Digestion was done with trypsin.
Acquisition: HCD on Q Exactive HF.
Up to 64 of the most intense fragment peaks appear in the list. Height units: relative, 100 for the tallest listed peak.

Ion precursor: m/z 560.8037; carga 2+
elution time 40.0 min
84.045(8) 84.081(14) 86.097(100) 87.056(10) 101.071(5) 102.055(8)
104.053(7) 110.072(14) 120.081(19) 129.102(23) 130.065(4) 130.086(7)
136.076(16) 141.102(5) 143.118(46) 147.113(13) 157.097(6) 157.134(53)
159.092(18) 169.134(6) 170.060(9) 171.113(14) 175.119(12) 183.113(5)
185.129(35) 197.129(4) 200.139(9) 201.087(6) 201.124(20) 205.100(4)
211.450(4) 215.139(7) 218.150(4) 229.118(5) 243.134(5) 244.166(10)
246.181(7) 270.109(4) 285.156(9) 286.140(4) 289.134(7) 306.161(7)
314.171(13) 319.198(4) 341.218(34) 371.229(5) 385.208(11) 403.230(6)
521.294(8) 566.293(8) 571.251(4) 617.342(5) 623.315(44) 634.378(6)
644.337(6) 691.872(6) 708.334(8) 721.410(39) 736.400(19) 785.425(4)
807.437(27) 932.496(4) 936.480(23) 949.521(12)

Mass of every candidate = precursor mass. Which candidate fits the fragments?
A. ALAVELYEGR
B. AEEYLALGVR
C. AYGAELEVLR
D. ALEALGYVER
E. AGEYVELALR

Answer D: ALEALGYVER. Counting the matched b and y ions gives 3 for A, 2 for B, 1 for C, 10 for D and 1 for E.

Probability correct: 99%
Fragment matches:
m/z 175.119: y1 +R
m/z 403.230: y3 +VE
m/z 566.293: y4 +Y
m/z 623.315: y5 +G
m/z 736.400: y6 +L
m/z 807.437: y7 +A
m/z 936.480: y8 +E
m/z 185.129: b2 +AL
m/z 314.171: b3 +E
m/z 385.208: b4 +A
m/z 157.134: a2
m/z 143.118: internal LG-CO
m/z 171.113: internal LG
m/z 201.087: internal EA
m/z 201.124: internal VE-CO
m/z 215.139: internal LE-CO
m/z 229.118: internal VE
m/z 243.134: internal LE
m/z 84.045: E-H2O immonium
m/z 86.097: L/I immonium
m/z 102.055: E immonium
m/z 136.076: Y immonium